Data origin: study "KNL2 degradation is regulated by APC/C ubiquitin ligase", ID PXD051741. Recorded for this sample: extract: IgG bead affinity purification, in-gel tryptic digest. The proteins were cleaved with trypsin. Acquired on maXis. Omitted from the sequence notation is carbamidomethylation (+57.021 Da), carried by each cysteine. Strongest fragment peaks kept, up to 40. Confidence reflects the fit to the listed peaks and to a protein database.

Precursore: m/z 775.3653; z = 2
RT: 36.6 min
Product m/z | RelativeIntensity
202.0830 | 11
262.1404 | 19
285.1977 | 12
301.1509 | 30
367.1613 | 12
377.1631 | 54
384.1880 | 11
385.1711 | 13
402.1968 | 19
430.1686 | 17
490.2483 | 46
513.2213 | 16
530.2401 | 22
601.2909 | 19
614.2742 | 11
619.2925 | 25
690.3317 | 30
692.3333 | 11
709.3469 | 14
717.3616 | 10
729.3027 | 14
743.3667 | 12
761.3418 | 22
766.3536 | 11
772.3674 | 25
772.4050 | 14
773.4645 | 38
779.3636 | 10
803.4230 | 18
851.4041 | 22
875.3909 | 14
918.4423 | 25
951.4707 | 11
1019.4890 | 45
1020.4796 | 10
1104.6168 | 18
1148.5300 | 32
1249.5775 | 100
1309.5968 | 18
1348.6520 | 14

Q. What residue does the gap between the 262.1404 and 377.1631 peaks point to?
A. Taking the difference yields 115.0227, in agreement with asparagine (N) with deamidation, residue mass 115.0269.

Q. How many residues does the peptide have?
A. The peptide is 14 residues long.

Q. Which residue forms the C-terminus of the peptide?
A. It is lysine (K).

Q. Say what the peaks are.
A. {"202.0830": "b(2)", "262.1404": "y(2)", "301.1509": "b(3)", "377.1631": "y(3)", "384.1880": "b(4)-H2O", "385.1711": "b(4)-NH3", "402.1968": "b(4)", "490.2483": "y(4)", "601.2909": "y(5)-H2O", "614.2742": "b(6)-H2O", "619.2925": "y(5)", "690.3317": "y(6)", "729.3027": "b(7)-H2O", "766.3536": "precursor-H2O 2+", "803.4230": "y(7)", "918.4423": "y(8)", "1019.4890": "y(9)", "1148.5300": "y(10)", "1249.5775": "y(11)", "1348.6520": "y(12)"}

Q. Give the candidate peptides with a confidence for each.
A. SNVTETDIAEIN(deam)DK
Probability correct: 98%

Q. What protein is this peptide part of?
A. Kinetochore-associated protein KNL-2 homolog (KNL2, F4KCE9), residues 162 to 175; number of other genes with the same peptide: 4.